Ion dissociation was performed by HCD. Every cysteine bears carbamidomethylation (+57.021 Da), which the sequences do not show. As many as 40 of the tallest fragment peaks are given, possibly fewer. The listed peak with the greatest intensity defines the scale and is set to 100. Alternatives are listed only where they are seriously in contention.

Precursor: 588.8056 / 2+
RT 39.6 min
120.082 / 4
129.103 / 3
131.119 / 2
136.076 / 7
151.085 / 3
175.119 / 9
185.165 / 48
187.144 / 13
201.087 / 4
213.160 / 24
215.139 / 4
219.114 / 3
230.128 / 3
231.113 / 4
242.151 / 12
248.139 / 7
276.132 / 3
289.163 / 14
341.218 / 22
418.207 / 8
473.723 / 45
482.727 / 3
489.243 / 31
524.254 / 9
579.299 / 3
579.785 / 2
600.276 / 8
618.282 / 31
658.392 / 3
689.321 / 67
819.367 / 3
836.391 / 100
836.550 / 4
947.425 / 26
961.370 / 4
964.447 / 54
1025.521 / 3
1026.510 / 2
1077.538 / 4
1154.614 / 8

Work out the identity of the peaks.
175.119 -> y1 +R; 289.163 -> y2 +N; 418.207 -> y3 +E; 489.243 -> y4 +A; 618.282 -> y5 +E; 689.321 -> y6 +A; 836.391 -> y7 +F; 964.447 -> y8 +Q; 482.727 -> y8 2+; 1077.538 -> y9 +L; 213.160 -> b2 +VL; 341.218 -> b3 +Q; 600.276 -> y5-H2O; 819.367 -> y7-NH3; 947.425 -> y8-NH3; 473.723 -> y8-H2O 2+; 185.165 -> a2; 201.087 -> int(AE); 219.114 -> int(FA); 242.151 -> int(LQ); 248.139 -> int(QF-CO); 276.132 -> int(QF); 120.082 -> imm(F)

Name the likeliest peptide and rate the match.
VLQFAEAENR - 99%

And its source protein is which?
Putative nucleotidyltransferase MAB21L1 (MAB21L1, Q13394), residues 231 to 240.

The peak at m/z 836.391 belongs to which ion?
Ion: y7. m/z: 836.391. Corresponds to the last 7 residues (FAEAENR), charge 1+.